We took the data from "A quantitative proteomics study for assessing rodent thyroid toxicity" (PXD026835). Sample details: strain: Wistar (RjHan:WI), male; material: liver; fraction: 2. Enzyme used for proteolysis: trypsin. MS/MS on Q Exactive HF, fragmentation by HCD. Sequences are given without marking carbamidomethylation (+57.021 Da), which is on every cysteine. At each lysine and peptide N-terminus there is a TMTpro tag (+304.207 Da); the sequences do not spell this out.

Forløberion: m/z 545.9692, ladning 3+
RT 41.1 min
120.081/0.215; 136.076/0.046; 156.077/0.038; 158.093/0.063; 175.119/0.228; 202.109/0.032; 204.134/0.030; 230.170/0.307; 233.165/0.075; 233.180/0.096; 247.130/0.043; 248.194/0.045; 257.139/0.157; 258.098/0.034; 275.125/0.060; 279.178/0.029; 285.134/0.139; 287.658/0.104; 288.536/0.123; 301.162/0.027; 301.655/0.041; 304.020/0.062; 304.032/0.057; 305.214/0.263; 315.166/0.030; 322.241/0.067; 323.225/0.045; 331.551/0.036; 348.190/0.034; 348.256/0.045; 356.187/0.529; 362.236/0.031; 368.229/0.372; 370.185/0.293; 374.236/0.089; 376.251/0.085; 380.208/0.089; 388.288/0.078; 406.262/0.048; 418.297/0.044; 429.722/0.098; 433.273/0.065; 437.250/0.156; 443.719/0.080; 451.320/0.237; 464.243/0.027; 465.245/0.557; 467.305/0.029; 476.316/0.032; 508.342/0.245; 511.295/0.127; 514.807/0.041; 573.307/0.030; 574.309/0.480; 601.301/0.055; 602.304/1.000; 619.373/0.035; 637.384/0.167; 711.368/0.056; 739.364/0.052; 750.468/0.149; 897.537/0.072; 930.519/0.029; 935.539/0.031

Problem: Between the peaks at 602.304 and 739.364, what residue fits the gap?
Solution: The separation is 137.060, consistent with histidine (H) at residue mass 137.059.

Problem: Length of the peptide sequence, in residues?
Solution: Its length is 8 residues.

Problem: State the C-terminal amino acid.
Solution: That is lysine (K).

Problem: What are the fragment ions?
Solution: {"451.320": "y1", "508.342": "y2", "637.384": "y3", "750.468": "y4", "897.537": "y5", "465.245": "b1", "602.304": "b2", "301.655": "b2++", "739.364": "b3", "370.185": "b3++", "443.719": "b4++", "619.373": "y3-H2O", "437.250": "a1", "574.309": "a2", "711.368": "a3", "247.130": "int HH-CO", "257.139": "int HF-CO", "275.125": "int HH", "285.134": "int HF", "120.081": "F immonium", "305.214": "cleaved tag"}

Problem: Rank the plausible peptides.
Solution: {"CHHFLEGK": "99%"}

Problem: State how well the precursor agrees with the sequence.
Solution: Calculated m/z 545.9689 implies an error of +0.6 ppm.

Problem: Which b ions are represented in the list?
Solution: b1, b2, b3 and b4.